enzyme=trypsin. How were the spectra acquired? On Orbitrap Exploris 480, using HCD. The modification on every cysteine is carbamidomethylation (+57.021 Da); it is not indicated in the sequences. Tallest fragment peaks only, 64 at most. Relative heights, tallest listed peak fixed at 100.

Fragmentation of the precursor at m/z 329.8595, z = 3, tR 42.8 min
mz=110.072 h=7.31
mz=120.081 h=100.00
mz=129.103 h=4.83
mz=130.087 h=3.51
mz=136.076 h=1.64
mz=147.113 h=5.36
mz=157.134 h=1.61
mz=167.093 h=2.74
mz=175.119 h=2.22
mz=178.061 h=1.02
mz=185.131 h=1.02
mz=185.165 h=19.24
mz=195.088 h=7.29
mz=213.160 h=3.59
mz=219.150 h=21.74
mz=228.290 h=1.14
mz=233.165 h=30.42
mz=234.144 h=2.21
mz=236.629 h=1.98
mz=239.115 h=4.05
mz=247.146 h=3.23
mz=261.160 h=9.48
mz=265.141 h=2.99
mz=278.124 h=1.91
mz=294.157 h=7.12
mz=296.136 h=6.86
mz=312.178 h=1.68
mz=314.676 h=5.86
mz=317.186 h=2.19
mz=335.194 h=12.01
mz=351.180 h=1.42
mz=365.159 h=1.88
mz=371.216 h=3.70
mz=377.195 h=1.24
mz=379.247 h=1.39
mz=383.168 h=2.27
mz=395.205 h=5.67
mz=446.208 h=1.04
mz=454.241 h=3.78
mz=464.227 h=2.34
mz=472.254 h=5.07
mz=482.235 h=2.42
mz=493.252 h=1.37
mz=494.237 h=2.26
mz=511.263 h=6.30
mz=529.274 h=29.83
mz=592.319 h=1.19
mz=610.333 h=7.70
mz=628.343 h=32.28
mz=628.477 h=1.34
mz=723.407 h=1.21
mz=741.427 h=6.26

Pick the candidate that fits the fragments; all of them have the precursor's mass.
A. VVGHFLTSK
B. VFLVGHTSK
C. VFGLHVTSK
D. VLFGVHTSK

B.

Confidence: 0.99
Peak annotations: immonium F 120.081, y6 628.343, int. FL-CO 233.165, y5 529.274, a2 219.150, int. LV-CO 185.165, y3 335.194, int. FL 261.160, y6-H2O 610.333, immonium H 110.072, int. GH 195.088, int. VGH 294.157, int. GHT 296.136, y5-H2O 511.263, y7 741.427, y6(2+) 314.676, int. VGHT 395.205, y1 147.113, y4 472.254, y1-H2O 129.103, int. HT 239.115, y4-H2O 454.241, y7(2+) 371.216, int. LV 213.160, y1-NH3 130.087, b2 247.146, y5(2+) 265.141, int. GH-CO 167.093, int. GHTS 383.168, y2 234.144, y3-H2O 317.186, y4(2+) 236.629, int. GHT-H2O 278.124